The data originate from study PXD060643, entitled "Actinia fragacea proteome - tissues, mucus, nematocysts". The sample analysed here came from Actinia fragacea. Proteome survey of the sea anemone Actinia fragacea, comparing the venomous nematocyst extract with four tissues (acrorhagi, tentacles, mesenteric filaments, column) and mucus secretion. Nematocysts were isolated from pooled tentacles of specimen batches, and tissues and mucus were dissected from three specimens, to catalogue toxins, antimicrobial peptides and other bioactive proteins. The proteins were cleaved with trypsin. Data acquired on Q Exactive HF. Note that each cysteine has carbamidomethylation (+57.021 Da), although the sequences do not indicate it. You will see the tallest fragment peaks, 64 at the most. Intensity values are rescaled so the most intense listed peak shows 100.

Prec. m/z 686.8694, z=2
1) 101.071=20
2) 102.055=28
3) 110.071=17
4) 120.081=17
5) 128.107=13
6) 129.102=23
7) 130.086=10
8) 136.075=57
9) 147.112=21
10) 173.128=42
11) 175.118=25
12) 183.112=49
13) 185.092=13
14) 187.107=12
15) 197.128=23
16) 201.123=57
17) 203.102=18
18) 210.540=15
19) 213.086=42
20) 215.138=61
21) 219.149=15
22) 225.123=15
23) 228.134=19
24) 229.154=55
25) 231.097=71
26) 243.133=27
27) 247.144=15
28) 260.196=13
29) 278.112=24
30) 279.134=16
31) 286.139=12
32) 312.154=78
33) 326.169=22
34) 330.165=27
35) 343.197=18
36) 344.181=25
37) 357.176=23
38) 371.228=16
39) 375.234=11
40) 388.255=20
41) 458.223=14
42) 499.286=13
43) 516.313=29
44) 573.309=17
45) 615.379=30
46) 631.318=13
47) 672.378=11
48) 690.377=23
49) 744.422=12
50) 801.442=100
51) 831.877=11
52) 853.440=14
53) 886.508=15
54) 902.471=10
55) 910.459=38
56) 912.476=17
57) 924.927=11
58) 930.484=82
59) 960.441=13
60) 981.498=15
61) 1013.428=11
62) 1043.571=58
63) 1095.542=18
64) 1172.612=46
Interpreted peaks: imm Q = 101.071; imm E = 102.055; y1-H2O = 129.102; y1-NH3 = 130.086; y1 = 147.112; a2 = 173.128; b2-H2O = 183.112; b2 = 201.123; internal TE-CO = 203.102; internal TE-H2O = 213.086; internal EL-CO = 215.138; internal EL-H2O = 225.123; internal VQ = 228.134; internal TE = 231.097; internal EL = 243.133; y2 = 260.196; internal GEV = 286.139; b3-H2O = 312.154; internal TEL-H2O = 326.169; b3 = 330.165; internal TEL = 344.181; internal EVQ = 357.176; y3-NH3 = 371.228; y3 = 388.255; y4-NH3 = 499.286; y4 = 516.313; y5 = 615.379; y6 = 744.422; y7 = 801.442; y8-H2O = 912.476; y8 = 930.484; y9 = 1043.571; y10 = 1172.612
Proposed sequence: VTELEGEVQQLK
Certainty: firm, 99%
Not ruled out: none
PTMs: none
Formula: C59H101N15O22
Monoisotopic mass: 1371.7246 Da
Precursor error: -0.2 ppm
Share of listed intensity explained: 66%
Cleavages seen: 10 of 11
Cleavage: one end was not made by the enzyme
Residues whose order the peaks leave open: V1-T2